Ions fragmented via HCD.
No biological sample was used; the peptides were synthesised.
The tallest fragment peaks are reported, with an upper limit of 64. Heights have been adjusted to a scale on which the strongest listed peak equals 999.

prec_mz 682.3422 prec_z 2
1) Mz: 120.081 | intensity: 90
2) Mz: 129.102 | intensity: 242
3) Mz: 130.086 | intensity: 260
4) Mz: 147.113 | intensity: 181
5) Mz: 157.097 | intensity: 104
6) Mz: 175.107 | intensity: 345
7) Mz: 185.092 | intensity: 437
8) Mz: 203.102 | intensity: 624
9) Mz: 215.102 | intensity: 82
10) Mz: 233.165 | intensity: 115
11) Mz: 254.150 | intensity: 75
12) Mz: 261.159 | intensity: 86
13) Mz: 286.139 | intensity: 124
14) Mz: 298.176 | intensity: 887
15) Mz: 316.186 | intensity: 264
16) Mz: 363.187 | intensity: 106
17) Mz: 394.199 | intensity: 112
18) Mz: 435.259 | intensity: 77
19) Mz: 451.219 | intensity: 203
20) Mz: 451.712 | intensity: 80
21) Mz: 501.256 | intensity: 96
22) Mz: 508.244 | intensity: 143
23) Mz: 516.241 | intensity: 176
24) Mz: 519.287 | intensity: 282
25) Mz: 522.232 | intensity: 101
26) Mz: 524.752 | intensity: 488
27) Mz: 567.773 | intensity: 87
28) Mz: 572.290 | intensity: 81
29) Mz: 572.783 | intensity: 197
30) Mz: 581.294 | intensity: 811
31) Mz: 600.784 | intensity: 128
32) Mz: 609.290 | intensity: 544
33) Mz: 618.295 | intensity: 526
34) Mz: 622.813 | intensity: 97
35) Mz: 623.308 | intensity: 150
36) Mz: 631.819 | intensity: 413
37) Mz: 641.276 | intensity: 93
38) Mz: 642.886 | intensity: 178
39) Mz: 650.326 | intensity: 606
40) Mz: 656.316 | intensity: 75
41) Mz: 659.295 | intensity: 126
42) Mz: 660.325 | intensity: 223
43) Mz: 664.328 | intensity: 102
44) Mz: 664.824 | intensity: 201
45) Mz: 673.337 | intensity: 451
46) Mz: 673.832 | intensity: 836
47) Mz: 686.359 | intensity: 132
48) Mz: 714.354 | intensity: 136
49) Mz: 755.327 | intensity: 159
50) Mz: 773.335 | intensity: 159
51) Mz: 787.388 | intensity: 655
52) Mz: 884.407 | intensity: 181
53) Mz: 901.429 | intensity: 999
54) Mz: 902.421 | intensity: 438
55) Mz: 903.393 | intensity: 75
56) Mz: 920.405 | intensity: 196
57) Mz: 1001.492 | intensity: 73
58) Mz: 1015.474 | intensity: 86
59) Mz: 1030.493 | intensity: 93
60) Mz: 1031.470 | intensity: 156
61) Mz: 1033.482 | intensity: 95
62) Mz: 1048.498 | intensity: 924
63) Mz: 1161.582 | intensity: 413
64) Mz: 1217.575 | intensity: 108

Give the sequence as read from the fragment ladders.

Precursor m/z 682.3422, charge 2+, neutral mass 1362.670 Da.

In the y series, reading runs from the C-terminus and begins at water plus a proton (19.018):
y1 147.113: +128.095 = K
y3 363.187: +216.074 = a gap, perhaps D + T, or E + S
y4 519.287: +156.100 = R
y5 650.326: +131.039 = M
y6 787.388: +137.062 = H
y7 901.429: +114.041 = N
y8 1048.498: +147.069 = F
y9 1161.582: +113.084 = L/I
From: last y ion; to: whole peptide (MH+); difference: 202.10 = a gap, perhaps A + M, or T + T

b series, read from the N-terminus, beginning at a proton (1.007):
b2 203.102: +202.095 = a gap, perhaps A + M, or T + T
b3 316.186: +113.084 = L/I
b? 714.354: +398.168 = a gap of unknown composition
b? 1001.492: +287.138 = a gap, perhaps M + R, or T + W
b? 1217.575: +216.083 = a gap, perhaps D + T, or E + S
MH+ less water exceeds the last b ion by 128.09, corresponding to K

These singly charged ions give only part of the sequence: [gap 202.095]LFNHMR[gap 216.083]K. L = Leu or Ile.

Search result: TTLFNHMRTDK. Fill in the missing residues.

202.095 Da is TT, whose residues add up to 202.095.
216.083 Da is TD, whose residues add up to 216.075.
Peptide mass: 1362.671 Da (calculated).

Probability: 99%
Assigned peaks: Imm-F 120.081, y1-H2O 129.102, y1-NH3 130.086, y1 147.113, a2 175.107, b2-H2O 185.092, b2 203.102, LF-CO internal 233.165, LF internal 261.159, b3-H2O 298.176, b3 316.186, y3 363.187, y6^2 394.199, y7^2 451.219, b8^2 501.256, y8-NH3^2 516.241, y4 519.287, y8^2 524.752, y9-H2O^2 572.290, y9-NH3^2 572.783, y9^2 581.294, b10^2 609.290, y10-H2O^2 622.813, y10-NH3^2 623.308, y10^2 631.819, y5 650.326, precursor-H2O^2 673.337, precursor-NH3^2 673.832, a6 686.359, b6 714.354, y6 787.388, y7-NH3 884.407, y7 901.429, b8 1001.492, y8-H2O 1030.493, y8-NH3 1031.470, y8 1048.498, y9 1161.582, b10 1217.575